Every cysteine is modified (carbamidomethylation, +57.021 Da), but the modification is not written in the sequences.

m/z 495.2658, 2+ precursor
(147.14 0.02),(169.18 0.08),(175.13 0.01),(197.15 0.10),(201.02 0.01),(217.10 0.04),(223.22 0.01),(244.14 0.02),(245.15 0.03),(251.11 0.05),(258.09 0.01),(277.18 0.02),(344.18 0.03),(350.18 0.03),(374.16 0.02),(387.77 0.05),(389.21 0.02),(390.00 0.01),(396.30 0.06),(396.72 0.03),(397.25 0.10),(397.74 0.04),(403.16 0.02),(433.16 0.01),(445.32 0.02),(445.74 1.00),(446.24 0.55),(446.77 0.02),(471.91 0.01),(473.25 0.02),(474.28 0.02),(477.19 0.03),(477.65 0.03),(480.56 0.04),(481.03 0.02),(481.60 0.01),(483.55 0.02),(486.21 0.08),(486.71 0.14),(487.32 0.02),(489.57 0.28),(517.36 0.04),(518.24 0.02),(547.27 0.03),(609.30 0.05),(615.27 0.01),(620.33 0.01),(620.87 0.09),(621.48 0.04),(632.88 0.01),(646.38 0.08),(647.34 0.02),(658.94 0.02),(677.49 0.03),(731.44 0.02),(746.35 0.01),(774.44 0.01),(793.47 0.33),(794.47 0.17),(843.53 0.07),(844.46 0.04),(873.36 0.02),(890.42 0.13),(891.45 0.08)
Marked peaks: 147.14 y1, 517.36 y4, 646.38 y5, 793.47 y6, 397.25 y6²⁺, 890.42 y7, 445.74 y7²⁺, 197.15 b2, 344.18 b3, 473.25 b4, 843.53 b7, 169.18 a2, 445.32 a4, 647.34 y5 M+1, 794.47 y6 M+1, 844.46 b7 M+1, 891.45 y7 M+1
Candidates:
  VPFEQLEK, confident, 99%
Explained intensity: 52% | Bond coverage: 5 of 7 | Precursor neutral mass: 988.517 Da | Order not fixed by the main ion series: Q5-E7

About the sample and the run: The specimen is from Prymnesium parvum. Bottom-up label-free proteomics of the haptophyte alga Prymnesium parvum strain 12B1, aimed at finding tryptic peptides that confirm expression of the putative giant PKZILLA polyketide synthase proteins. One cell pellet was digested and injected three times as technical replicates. Sample conditions: strain: 12B1; material: lyophilized cell pellet; extract: tryptic peptides (urea/SDS lysate). The protease used was trypsin. The peptide ions were fragmented by CID; the mass spectrometer was Orbitrap Fusion. Low-resolution MS/MS; allow 0.5 m/z on fragment masses.